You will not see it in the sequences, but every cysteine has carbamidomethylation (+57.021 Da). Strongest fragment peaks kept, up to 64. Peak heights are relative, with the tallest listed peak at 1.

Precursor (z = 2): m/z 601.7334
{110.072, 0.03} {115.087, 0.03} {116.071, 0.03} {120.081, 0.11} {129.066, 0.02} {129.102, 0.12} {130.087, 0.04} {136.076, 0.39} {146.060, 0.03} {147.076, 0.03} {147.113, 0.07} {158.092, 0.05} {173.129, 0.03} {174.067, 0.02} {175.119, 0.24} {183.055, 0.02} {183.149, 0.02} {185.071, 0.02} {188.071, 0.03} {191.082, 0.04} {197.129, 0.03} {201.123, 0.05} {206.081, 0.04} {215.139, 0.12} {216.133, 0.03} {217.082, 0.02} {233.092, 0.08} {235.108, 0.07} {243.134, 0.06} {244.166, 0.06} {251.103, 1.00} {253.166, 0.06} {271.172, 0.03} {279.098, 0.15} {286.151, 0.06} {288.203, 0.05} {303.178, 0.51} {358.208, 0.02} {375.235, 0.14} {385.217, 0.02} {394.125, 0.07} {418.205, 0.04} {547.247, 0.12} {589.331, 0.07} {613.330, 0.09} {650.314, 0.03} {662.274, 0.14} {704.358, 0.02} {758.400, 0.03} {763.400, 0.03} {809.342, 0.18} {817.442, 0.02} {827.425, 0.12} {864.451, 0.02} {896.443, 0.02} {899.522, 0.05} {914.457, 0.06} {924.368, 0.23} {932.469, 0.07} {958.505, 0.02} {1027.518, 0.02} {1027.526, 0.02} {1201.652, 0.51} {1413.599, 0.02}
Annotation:
- 175.12: y(1) +R
- 303.18: y(2) +Q
- 418.21: y(3) +D
- 547.25: y(4) +E
- 662.27: y(5) +D
- 809.34: y(6) +F
- 924.37: y(7) +D
- 279.10: b(2) +DY
- 394.13: b(3) +D
- 158.09: y(1)-NH3
- 286.15: y(2)-NH3
- 251.10: a(2)
- 120.08: immonium F
- 136.08: immonium Y
Call: DYDFDEDQR
Reliability: secure, 99%
Theoretical neutral mass: 1201.4524 Da; Precursor error: -0.1 ppm; Bond coverage: 7 of 8; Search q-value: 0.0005; Measured neutral mass: 1201.452 Da; Order not fixed by the main ion series: D1-Y2

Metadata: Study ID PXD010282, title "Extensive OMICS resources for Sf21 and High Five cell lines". Species listed for the study: Spodoptera frugiperda and Trichoplusia ni. The sample: strain: Sf21; material: cells; extract: tryptic peptides, high pH reversed-phase prefractionated; method: MaxQuant Andromeda peak list, HCD FTMS. Proteins were cut into peptides with trypsin. Charge deconvolution was applied to those fragments whose charge was readable.